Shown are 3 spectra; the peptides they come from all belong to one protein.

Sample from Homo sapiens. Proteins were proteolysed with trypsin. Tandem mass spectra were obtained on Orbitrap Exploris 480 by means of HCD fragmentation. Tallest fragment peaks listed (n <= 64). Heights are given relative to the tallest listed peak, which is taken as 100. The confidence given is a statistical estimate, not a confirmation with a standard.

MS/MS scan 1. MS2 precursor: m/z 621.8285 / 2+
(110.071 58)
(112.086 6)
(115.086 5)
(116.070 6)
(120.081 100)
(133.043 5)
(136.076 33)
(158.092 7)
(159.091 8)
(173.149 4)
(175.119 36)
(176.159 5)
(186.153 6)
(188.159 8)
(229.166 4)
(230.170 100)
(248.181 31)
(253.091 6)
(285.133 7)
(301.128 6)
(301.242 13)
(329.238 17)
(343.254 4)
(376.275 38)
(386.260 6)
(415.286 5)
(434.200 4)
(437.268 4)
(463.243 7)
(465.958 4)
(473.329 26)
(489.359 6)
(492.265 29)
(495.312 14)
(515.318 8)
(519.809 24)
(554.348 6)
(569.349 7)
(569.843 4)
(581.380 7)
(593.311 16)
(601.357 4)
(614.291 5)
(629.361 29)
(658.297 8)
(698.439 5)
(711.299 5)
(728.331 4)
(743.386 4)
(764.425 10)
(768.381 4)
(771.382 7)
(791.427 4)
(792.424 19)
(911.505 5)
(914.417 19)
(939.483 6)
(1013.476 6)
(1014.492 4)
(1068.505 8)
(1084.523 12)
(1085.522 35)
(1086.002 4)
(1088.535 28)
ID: (+229.16)-VWNYFQ(+0.98)R
P(correct): 99%
Fragment ions: 112.086 = R-NH3 immonium | 120.081 = F immonium | 136.076 = Y immonium | 158.092 = y1-NH3+ | 159.091 = W immonium | 175.119 = y1+ | 230.170 = whole tag | 301.242 = a1+ | 329.238 = b1+ | 434.200 = y3-NH3+ | 515.318 = b2+ | 614.291 = y4+ | 629.361 = b3+ | 728.331 = y5+ | 764.425 = a4+ | 792.424 = b4+ | 914.417 = y6+ | 939.483 = b5+

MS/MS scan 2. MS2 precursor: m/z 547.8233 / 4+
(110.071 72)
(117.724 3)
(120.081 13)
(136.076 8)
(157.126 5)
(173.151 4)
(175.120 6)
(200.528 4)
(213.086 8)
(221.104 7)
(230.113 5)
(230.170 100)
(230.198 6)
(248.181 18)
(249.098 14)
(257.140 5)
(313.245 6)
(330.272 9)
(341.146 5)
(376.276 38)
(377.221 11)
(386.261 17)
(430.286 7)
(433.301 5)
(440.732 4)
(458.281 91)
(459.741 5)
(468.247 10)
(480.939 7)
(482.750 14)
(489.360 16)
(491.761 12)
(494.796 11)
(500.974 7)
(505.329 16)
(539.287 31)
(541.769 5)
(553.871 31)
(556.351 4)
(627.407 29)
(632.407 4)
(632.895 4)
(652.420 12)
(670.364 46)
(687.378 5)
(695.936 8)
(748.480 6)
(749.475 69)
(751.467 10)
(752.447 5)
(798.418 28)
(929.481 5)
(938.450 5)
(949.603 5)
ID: (+229.16)-K(+100.02)PDQHFK(+229.16)PYLK(+229.16)
P(correct): 90%
Fragment ions: 110.071 = H immonium | 120.081 = F immonium | 136.076 = Y immonium | 213.086 = PD internal | 230.170 = whole tag | 341.146 = PDQ internal | 376.276 = y1+ | 430.286 = a1+ | 458.281 = b1+ | 468.247 = b5++ | 489.360 = y2+ | 541.769 = b6++ | 553.871 = y5++ | 627.407 = y6++ | 652.420 = y3+ | 670.364 = b3+ | 695.936 = y7++ | 749.475 = y4+ | 798.418 = b4+

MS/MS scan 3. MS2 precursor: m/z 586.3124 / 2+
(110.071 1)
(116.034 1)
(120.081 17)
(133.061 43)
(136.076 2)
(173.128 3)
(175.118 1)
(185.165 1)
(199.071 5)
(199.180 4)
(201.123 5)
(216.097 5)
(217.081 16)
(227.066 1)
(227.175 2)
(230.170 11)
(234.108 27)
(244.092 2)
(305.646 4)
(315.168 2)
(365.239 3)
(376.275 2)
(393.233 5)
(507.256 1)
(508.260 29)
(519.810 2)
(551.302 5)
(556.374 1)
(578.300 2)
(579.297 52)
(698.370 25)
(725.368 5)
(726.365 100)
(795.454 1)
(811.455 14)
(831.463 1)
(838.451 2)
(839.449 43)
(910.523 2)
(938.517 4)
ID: (+229.16)-YDAFLVTN
P(correct): 99%
Fragment ions: 116.034 = y1-NH3+ | 120.081 = F immonium | 133.061 = y1+ | 136.076 = Y immonium | 173.128 = VT-CO internal | 201.123 = VT internal | 216.097 = y2-H2O+ | 217.081 = y2-NH3+ | 230.170 = whole tag | 234.108 = y2+ | 315.168 = y3-H2O+ | 365.239 = a1+ | 393.233 = b1+ | 508.260 = b2+ | 551.302 = a3+ | 579.297 = b3+ | 698.370 = a4+ | 726.365 = b4+ | 811.455 = a5+ | 839.449 = b5+ | 910.523 = a6+ | 938.517 = b6+

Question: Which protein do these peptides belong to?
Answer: Autotaxin (ENPP2, Q13822).

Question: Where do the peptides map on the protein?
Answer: KPDQHFKPYLK (416-426), YDAFLVTN (694-701), VWNYFQR (712-718).

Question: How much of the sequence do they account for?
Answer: Sequence coverage is 3% (26 of 863 residues).